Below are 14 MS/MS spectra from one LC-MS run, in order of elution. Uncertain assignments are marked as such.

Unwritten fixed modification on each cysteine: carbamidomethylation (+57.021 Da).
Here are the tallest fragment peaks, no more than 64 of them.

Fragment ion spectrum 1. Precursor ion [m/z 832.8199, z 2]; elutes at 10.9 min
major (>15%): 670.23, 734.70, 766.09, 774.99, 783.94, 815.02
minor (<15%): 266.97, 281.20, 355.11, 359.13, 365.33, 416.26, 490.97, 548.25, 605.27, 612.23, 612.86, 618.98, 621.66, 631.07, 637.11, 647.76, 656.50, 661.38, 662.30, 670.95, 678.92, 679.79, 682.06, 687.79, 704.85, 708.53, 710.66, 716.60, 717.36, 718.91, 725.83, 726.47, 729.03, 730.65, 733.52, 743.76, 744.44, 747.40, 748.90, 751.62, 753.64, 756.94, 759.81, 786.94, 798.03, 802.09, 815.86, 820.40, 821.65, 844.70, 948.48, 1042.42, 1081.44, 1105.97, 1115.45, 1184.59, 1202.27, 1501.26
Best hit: ASS(ph)HSS(ph)QSQGGGSVTK [0.65]; ASS(ph)HS(ph)SQSQGGGSVTK [0.15]; ASSHS(ph)S(ph)QSQGGGSVTK [0.10]
Marked peaks (first sequence): {"b4-H3PO4": 365.33, "y6": 548.25, "y7": 605.27, "b6-H3PO4": 618.98, "y13^2": 670.23, "y14-H3PO4^2": 704.85, "y8": 733.52, "b7-H3PO4": 747.40, "precursor-H3PO4^2": 783.94, "y9": 820.40, "y10": 948.48, "b9-H2O": 1042.42}

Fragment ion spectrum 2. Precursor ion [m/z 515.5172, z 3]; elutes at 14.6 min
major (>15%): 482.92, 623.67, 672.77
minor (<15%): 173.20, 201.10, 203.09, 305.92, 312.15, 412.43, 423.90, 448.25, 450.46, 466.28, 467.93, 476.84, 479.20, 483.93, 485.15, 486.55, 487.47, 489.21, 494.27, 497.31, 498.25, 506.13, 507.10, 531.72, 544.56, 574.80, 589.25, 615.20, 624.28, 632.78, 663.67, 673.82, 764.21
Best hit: SLS(ph)DSESDDSKS(ph)K [0.30]; SLS(ph)DSESDDS(ph)KSK [0.20]; SLS(ph)DS(ph)ESDDSKSK [0.20]; SLS(ph)DSES(ph)DDSKSK [0.10]
Marked peaks (first sequence): {"b2": 201.10, "precursor-H3PO4^3": 482.92, "y9^2": 531.72, "y11-H3PO4^2": 623.67, "y11-H2O^2": 663.67, "y11^2": 672.77}

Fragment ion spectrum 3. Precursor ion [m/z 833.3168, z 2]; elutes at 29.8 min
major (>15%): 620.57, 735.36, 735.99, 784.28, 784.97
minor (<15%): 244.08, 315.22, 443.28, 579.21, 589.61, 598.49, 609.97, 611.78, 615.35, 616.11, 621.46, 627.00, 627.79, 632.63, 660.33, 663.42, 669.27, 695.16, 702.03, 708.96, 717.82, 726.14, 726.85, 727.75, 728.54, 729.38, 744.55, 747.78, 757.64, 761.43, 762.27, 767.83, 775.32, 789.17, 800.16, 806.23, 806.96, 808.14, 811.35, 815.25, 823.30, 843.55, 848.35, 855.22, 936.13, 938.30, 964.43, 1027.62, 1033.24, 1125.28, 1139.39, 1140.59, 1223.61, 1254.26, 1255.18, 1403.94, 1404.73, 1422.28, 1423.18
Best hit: TET(ph)S(ph)EDDLGDKAPK [0.85]; T(ph)ETS(ph)EDDLGDKAPK [0.15]
Precursor error: -1.7 ppm; Cleavages seen: 7 of 13
Marked peaks (first sequence): {"y2": 244.08, "y3": 315.22, "y4": 443.28, "b4": 579.21, "y6-NH3": 598.49, "y6": 615.35, "y7": 728.54, "precursor-H3PO4^2": 784.28, "b6": 823.30, "y8": 843.55, "b7": 938.30, "b8-H2O": 1033.24, "b10-H3PO4": 1125.28, "b10": 1223.61}

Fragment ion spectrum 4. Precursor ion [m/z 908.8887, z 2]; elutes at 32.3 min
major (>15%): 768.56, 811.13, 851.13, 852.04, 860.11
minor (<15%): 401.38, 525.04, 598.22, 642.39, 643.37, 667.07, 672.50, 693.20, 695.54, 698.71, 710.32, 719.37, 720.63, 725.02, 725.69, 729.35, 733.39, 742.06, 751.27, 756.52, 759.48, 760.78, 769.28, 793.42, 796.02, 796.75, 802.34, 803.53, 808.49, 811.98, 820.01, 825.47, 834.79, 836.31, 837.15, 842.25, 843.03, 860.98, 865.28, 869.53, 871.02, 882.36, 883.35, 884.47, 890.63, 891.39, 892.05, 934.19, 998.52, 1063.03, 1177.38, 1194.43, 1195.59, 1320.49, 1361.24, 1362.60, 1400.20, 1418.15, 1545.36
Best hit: S(ph)NSSS(ph)PVDKLNQQPR [0.50]; SNS(ph)SS(ph)PVDKLNQQPR [0.30]; S(ph)NSS(ph)SPVDKLNQQPR [0.05]; SNS(ph)S(ph)SPVDKLNQQPR [0.05]
Marked peaks (first sequence): {"b5-H3PO4": 525.04, "y5": 642.39, "y5 M+1": 643.37, "y13-H2O^2": 759.48, "y13^2": 768.56, "b7-NH3": 802.34, "b7-NH3 M+1": 803.53, "b8-H3PO4": 836.31, "b8-H3PO4 M+1": 837.15, "precursor-H3PO4^2": 860.11, "y7": 883.35, "y7 M+1": 884.47}

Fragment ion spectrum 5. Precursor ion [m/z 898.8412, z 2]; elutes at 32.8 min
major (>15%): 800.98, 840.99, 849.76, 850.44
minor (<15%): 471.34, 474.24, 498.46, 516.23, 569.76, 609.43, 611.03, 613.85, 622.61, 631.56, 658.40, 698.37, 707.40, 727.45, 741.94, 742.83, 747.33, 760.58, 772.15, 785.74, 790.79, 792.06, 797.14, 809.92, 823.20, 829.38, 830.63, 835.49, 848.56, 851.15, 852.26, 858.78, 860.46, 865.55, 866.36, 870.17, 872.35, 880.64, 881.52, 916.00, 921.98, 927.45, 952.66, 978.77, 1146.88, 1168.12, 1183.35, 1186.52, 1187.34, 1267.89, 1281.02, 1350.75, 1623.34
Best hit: SES(ph)ARGSDS(ph)EDEVLR [0.90]
Precursor error: +0.9 ppm; Cleavages seen: 4 of 14
Marked peaks: {"b5": 611.03, "y12^2": 707.40, "y13-H3PO4^2": 741.94, "b8-H3PO4": 772.15, "y13^2": 790.79, "y7-H3PO4": 829.38, "precursor-H3PO4^2": 849.76, "b8": 870.17, "b11-H3PO4": 1183.35}

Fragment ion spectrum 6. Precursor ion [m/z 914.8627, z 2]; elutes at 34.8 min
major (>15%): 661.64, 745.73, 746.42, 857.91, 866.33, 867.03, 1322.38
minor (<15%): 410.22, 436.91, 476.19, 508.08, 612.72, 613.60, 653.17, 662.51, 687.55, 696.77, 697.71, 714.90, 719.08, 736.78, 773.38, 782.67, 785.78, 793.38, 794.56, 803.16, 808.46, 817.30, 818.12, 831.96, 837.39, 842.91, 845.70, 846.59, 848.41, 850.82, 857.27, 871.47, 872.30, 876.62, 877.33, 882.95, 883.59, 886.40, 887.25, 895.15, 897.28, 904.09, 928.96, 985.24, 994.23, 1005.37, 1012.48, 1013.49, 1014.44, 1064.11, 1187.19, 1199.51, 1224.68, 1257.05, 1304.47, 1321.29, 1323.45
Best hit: S(ph)GDPAPPDS(ph)PSWEAKK [0.85]; S(ph)GDPAPPDSPS(ph)WEAKK [0.15]
Precursor error: -0.5 ppm; Cleavages seen: 4 of 15; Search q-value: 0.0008
Marked peaks (first sequence): {"b5-H3PO4": 410.22, "b5": 508.08, "y11^2 or y5": 661.64, "y13^2": 745.73, "b8": 817.30, "b8 M+1": 818.12, "precursor-H3PO4^2": 866.33, "b9-H3PO4": 886.40, "b9-H3PO4 M+1": 887.25, "y10": 1224.68}

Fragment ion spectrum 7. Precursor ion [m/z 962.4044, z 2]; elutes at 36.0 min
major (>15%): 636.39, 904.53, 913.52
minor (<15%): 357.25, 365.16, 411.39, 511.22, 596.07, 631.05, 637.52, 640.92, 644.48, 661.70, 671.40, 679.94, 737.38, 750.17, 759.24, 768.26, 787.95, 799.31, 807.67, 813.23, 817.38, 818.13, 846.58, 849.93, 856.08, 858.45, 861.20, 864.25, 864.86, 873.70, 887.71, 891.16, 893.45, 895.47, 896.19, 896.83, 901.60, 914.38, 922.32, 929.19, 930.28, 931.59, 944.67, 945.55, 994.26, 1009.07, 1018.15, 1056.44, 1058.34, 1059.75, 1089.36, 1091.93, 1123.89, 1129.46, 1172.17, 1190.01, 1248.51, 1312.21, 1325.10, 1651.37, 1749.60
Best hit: (pyro)-QAS(ph)TDAGTAGALT(ph)PQHVR [0.90]; (pyro)-QAST(ph)DAGTAGALT(ph)PQHVR [0.05]
Precursor error: +0.9 ppm; Cleavages seen: 9 of 17; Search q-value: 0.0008
Marked peaks (first sequence): {"y3": 411.39, "b7-H3PO4": 596.07, "y13-H3PO4^2": 631.05, "y5": 636.39, "y5 M+1": 637.52, "y13^2": 679.94, "y14^2": 737.38, "b9-H3PO4": 768.26, "y15^2": 787.95, "y6-H2O": 799.31, "y6": 817.38, "precursor-H3PO4^2": 913.52, "y7": 930.28, "b11": 994.26, "y9": 1058.34, "y10": 1129.46}

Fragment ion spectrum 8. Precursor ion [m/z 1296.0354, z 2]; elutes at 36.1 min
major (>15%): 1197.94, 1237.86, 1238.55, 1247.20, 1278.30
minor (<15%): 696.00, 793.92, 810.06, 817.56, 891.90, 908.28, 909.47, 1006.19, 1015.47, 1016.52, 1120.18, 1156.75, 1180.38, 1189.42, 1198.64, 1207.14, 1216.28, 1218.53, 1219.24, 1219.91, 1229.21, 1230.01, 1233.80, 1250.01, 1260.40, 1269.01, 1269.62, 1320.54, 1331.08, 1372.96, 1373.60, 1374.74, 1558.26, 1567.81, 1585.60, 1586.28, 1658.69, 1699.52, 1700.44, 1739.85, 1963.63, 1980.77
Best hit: S(ph)RSLSNS(ph)NPDISGTPTSPDDEVR [0.20]; SRS(ph)LSNS(ph)NPDISGTPTSPDDEVR [0.20]; SRSLS(ph)NS(ph)NPDISGTPTSPDDEVR [0.15]; SRS(ph)LS(ph)NSNPDISGTPTSPDDEVR [0.10]
Marked peaks (first sequence): {"b8-H3PO4": 908.28, "b8-H3PO4 M+1": 909.47, "b8": 1006.19, "y9": 1015.47, "y9 M+1": 1016.52, "b10-H3PO4": 1120.18, "b10": 1218.53, "precursor-H3PO4^2": 1247.20, "y12": 1260.40, "b12-H3PO4": 1320.54, "y13": 1373.60, "y15-H2O": 1567.81, "y15": 1585.60, "y16": 1699.52, "y16 M+1": 1700.44}

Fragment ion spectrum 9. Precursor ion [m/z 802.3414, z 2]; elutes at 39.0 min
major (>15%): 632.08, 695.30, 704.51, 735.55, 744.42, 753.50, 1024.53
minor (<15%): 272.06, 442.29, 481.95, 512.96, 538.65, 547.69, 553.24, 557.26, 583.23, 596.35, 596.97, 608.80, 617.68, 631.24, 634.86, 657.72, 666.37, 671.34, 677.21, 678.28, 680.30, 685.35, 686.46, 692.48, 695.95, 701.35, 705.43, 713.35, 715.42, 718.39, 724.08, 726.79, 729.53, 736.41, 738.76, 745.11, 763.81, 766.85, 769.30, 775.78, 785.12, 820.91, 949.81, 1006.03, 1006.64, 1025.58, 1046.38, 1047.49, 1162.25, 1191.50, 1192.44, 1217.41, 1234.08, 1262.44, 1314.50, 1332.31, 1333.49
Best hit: S(ph)SSAS(ph)PELKDGLPR [0.45]; SSS(ph)AS(ph)PELKDGLPR [0.45]; SS(ph)SAS(ph)PELKDGLPR [0.10]
Marked peaks (first sequence): {"y2": 272.06, "y4": 442.29, "b5-H3PO4": 481.95, "y5": 557.26, "y10^2": 596.35, "b12-H3PO4^2": 617.68, "y11^2": 632.08, "b13-H3PO4^2 or y12-H2O^2": 666.37, "y6": 685.35, "b13^2": 715.42, "precursor-H3PO4^2": 753.50, "y9": 1024.53, "y9 M+1": 1025.58, "b10": 1162.25, "y10": 1191.50, "y10 M+1": 1192.44, "b12-H2O": 1314.50, "b12": 1332.31, "b12 M+1": 1333.49}

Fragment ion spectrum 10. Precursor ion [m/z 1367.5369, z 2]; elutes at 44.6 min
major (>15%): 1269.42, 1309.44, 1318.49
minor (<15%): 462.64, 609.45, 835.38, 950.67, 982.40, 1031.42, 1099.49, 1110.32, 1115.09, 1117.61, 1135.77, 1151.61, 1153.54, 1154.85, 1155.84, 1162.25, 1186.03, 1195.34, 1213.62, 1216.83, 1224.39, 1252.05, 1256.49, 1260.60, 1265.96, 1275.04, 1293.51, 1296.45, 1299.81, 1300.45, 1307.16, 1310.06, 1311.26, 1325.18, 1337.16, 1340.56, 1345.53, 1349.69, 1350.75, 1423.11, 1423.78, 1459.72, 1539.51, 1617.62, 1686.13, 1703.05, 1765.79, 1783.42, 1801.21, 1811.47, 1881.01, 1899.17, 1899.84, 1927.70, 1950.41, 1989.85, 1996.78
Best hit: GQTPLTEGS(ph)EDLDGHS(ph)DPEESFAR [0.35]; GQTPLT(ph)EGSEDLDGHS(ph)DPEESFAR [0.30]; GQT(ph)PLTEGSEDLDGHS(ph)DPEESFAR [0.30]
Marked peaks (first sequence): {"y7": 835.38, "b10-H3PO4": 982.40, "b11": 1195.34, "y11-H3PO4": 1213.62, "y21^2": 1224.39, "y22-H2O^2": 1265.96, "y22^2": 1275.04, "y11-H2O": 1293.51, "y11": 1311.26, "precursor-H3PO4^2": 1318.49, "y13": 1539.51, "y15": 1783.42, "b18": 1996.78}

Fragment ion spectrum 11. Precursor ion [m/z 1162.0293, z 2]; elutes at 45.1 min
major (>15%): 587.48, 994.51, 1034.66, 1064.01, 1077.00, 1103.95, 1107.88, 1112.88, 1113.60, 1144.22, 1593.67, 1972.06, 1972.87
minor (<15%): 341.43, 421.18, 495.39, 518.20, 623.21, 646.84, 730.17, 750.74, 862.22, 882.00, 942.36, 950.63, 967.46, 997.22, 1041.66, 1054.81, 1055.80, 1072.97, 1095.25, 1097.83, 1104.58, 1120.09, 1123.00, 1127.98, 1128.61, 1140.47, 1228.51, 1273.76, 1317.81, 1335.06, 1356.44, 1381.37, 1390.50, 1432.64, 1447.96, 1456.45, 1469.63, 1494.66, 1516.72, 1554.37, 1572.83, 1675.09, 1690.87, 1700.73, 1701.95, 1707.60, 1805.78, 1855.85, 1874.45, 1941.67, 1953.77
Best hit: RPPS(ph)PDVIVLSDSEQPSS(ph)PR [0.85]; RPPS(ph)PDVIVLSDSEQPS(ph)SPR [0.15]
Precursor error: +6.3 ppm; Cleavages seen: 8 of 19
Marked peaks (first sequence): {"y3-H2O": 421.18, "b4": 518.20, "y5": 623.21, "b6": 730.17, "y7-H2O": 862.22, "b8": 942.36, "y8": 967.46, "b9": 1041.66, "precursor-H3PO4^2": 1112.88, "b12": 1356.44, "y12": 1381.37, "y13": 1494.66, "b14": 1572.83, "y14": 1593.67, "y15-H2O": 1690.87, "b15": 1700.73, "y16": 1805.78, "b18-H3PO4": 1953.77, "y18-H3PO4": 1972.06}

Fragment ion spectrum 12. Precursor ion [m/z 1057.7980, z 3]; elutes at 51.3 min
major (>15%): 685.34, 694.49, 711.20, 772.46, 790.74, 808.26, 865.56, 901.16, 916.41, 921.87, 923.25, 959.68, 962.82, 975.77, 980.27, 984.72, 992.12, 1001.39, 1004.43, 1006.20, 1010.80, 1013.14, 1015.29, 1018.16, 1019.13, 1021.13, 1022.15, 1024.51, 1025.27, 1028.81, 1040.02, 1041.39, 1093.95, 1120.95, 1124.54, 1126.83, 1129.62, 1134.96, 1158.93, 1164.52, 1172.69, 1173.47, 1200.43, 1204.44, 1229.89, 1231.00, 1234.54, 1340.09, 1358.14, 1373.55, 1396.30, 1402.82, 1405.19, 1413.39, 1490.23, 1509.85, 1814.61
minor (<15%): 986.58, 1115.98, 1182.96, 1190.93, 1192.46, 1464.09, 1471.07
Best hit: GHTQTWPDTS(ph)S(ph)PEVMQTQVESPLLQSK [0.45]; GHTQTWPDTSS(ph)PEVMQT(ph)QVESPLLQSK [0.35]; GHTQTWPDTS(ph)SPEVMQT(ph)QVESPLLQSK [0.10]; GHTQTWPDT(ph)SS(ph)PEVMQTQVESPLLQSK [0.05]
Marked peaks (first sequence): {"y6": 685.34, "b6": 711.20, "y7": 772.46, "b7": 808.26, "y8": 901.16, "b8 or b16-H3PO4^2": 923.25, "b16-H2O^2": 962.82, "b9": 1024.51, "y20^2": 1182.96, "b20^2": 1200.43, "y11": 1229.89, "y21^2": 1231.00, "b23-H2O^2": 1340.09, "b26-H3PO4^2": 1464.09, "b15": 1814.61}

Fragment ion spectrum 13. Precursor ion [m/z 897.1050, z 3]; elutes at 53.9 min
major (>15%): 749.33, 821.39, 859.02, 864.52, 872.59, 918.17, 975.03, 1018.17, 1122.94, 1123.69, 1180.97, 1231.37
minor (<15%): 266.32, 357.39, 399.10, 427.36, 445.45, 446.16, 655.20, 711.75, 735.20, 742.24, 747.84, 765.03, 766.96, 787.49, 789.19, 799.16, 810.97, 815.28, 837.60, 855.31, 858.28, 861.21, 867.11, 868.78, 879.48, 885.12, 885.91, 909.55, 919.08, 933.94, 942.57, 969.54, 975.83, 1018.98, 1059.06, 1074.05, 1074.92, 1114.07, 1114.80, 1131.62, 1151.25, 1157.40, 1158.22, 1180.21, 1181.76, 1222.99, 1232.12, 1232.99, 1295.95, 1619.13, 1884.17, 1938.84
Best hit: DITDPLSLNTCTDEAHVVLAS(ph)PLK [0.65]; DITDPLSLNT(ph)CTDEAHVVLASPLK [0.15]; DITDPLSLNTCT(ph)DEAHVVLASPLK [0.10]
Marked peaks (first sequence): {"y3": 357.39, "b6": 655.20, "b7": 742.24, "y20^3": 749.33, "y21^3": 787.49, "y22^3": 821.39, "b8": 855.31, "y23^3": 859.02, "y15^2": 861.21, "precursor-H3PO4^3": 864.52, "y16^2": 918.17, "b9": 969.54, "y18^2": 1018.17, "y20-H3PO4^2": 1074.05, "y20-H2O^2": 1114.07, "y20^2": 1122.94, "y21-H3PO4^2": 1131.62, "y21^2": 1180.97, "b23-H3PO4^2": 1222.99, "y22^2": 1231.37}

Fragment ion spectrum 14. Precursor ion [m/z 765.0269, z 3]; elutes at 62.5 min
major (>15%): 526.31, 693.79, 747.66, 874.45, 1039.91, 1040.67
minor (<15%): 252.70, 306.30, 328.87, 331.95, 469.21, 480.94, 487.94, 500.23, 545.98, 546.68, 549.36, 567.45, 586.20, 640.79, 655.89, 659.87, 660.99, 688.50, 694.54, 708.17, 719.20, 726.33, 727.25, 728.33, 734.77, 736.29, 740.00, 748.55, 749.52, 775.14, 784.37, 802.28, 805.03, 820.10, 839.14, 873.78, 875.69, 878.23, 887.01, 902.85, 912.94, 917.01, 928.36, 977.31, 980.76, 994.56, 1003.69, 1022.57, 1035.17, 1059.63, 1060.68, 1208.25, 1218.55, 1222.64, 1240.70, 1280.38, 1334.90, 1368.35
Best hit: DVPYAAMGGLTGFSSLAEGYMR [0.99]
Precursor error: +1.5 ppm; Cleavages seen: 11 of 21; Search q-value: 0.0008
Marked peaks: {"y2": 306.30, "y3": 469.21, "y4": 526.31, "b12^2": 567.45, "b13^2": 640.79, "y12^2": 659.87, "y6": 726.33, "b16^2": 784.37, "b17^2": 820.10, "y16^2": 839.14, "y17^2": 874.45, "b19^2": 912.94, "b20^2": 994.56, "y20^2": 1039.91}

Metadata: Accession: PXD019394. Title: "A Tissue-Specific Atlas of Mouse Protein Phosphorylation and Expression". The biological material was derived from Mus musculus. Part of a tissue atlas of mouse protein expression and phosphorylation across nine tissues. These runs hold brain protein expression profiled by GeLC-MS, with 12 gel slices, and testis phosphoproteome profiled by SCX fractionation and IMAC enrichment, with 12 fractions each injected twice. Peptides were generated by digestion with trypsin. Setup: LTQ Orbitrap, CID. Fragment m/z values are accurate only to about 0.5.